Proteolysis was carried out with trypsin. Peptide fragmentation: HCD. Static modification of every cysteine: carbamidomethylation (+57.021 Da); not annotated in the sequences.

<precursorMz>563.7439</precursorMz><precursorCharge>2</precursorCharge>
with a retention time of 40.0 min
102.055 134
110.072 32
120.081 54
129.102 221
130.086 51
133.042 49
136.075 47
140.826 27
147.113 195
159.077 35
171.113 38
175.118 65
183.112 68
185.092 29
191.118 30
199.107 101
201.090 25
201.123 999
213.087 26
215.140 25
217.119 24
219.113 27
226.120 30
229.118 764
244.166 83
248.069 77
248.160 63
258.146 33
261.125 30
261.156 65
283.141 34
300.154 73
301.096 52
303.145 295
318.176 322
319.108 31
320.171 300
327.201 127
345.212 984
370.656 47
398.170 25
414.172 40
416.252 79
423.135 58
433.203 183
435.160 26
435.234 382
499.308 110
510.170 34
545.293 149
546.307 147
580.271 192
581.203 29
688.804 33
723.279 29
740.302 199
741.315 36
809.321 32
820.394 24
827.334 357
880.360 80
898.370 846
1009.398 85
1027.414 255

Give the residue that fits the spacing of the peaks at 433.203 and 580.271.
The distance between the peaks is 147.068, which fits the residue mass of phenylalanine (F), 147.068.

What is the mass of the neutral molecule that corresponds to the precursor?
The expression (m/z − 1.00728) × 2 evaluates to 1125.473 Da.

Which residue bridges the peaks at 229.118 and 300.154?
The distance between the peaks is 71.036, which fits the residue mass of alanine (A), 71.037.

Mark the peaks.
147.113: y1
261.156: y2
318.176: y3
433.203: y4
580.271: y5
740.302: y6
370.656: y6++
827.334: y7
414.172: y7++
898.370: y8
1027.414: y9
229.118: b2
300.154: b3
129.102: y1-H2O
130.086: y1-NH3
723.279: y6-NH3
880.360: y8-H2O
1009.398: y9-H2O
201.123: a2
159.077: int AS
248.069: int SC
301.096: int ASC-H2O
319.108: int ASC
423.135: int CFD
102.055: imm E
120.081: imm F
133.042: imm C(cam)

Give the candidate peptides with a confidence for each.
VEASCFDGNK
Confidence in the match: secure, 99%

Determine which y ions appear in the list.
y1, y2, y3, y4, y5, y6, y7, y8 and y9.

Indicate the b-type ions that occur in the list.
b2 and b3.